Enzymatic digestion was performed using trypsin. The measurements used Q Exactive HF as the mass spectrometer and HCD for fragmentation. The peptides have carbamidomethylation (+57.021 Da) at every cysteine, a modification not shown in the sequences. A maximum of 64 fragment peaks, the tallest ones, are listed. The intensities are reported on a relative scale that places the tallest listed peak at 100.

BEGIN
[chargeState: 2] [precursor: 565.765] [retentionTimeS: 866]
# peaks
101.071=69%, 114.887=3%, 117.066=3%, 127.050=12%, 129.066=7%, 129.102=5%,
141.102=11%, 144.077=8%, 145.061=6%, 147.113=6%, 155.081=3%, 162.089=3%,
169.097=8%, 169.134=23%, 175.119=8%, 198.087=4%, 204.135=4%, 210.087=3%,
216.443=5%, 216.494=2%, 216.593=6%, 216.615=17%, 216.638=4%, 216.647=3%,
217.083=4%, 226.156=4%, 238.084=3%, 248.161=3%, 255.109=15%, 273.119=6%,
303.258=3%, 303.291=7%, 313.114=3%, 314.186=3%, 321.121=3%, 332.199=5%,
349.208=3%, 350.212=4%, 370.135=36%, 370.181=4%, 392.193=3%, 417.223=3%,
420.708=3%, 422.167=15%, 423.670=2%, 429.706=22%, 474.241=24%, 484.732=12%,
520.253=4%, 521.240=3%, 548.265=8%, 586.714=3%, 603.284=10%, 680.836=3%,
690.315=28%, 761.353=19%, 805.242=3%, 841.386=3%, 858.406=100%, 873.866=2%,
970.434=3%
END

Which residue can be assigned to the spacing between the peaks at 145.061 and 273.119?
Delta = 128.058; match: glutamine (Q) (residue mass 128.059).

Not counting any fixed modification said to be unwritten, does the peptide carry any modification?
No, nothing to report.

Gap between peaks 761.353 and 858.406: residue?
Observed difference: 97.053. Matching residue: proline (P). Residue mass: 97.053.

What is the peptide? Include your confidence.
GSQPASEGGNAR (very high)

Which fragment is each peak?
101.071 imm(Q) | 117.066 a2 | 127.050 b2-H2O | 141.102 int(PA-CO) | 145.061 b2 | 169.097 int(PA) | 175.119 y1 | 217.083 int(SE) | 255.109 b3-H2O | 273.119 b3 | 417.223 y4 | 429.706 y9^2 | 474.241 y5 | 484.732 y10-H2O^2 | 603.284 y6 | 690.315 y7 | 761.353 y8 | 841.386 y9-NH3 | 858.406 y9